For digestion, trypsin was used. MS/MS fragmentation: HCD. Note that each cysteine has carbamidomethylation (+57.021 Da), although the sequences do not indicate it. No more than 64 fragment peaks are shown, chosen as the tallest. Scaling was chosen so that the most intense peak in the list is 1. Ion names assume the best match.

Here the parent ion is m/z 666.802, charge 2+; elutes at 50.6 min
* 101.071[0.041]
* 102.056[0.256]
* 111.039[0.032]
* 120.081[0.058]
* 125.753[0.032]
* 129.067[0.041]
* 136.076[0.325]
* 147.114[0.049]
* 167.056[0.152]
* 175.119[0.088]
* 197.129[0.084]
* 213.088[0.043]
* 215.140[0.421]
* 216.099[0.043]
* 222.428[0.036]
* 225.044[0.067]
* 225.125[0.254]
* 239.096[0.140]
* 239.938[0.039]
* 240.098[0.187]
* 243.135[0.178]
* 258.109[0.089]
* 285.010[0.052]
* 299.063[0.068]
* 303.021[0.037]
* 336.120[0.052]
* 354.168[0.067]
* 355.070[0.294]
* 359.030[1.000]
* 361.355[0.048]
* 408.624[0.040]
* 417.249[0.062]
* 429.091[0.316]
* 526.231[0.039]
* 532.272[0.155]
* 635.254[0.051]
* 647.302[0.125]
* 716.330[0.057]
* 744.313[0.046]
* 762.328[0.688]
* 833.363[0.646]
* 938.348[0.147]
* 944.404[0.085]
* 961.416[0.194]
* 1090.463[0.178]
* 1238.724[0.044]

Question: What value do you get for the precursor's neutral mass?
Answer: 1331.589 Da, which is the difference m/z − 1.00728 multiplied by 2.

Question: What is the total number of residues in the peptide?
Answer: It has 11 residues.

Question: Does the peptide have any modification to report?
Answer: Yes. What should be reported: deamidation on N6.

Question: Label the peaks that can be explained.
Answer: 762.328 (y6), 833.363 (y7), 215.140 (a2), 102.056 (a1), 225.125 (b2-H2O), 961.416 (y8), 240.098 (int(EQ-H2O)), 243.135 (b2), 1090.463 (y9), 532.272 (y4), 647.302 (y5), 258.109 (int(EQ)), 175.119 (y1), 944.404 (y8-NH3), 354.168 (b3-H2O), 417.249 (y3), 744.313 (y6-H2O), 101.071 (Q immonium)

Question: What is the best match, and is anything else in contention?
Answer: ELEQAN(deam)DDLER - 0.99

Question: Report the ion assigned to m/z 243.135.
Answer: m/z 243.135 represents b2, namely the first 2 residues (EL), charge 1+.

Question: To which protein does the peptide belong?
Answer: Nuclear distribution protein nudE homolog 1 (NDE1, Q9NXR1), residues 116 to 126 (not unique: other genes encoding it, 1).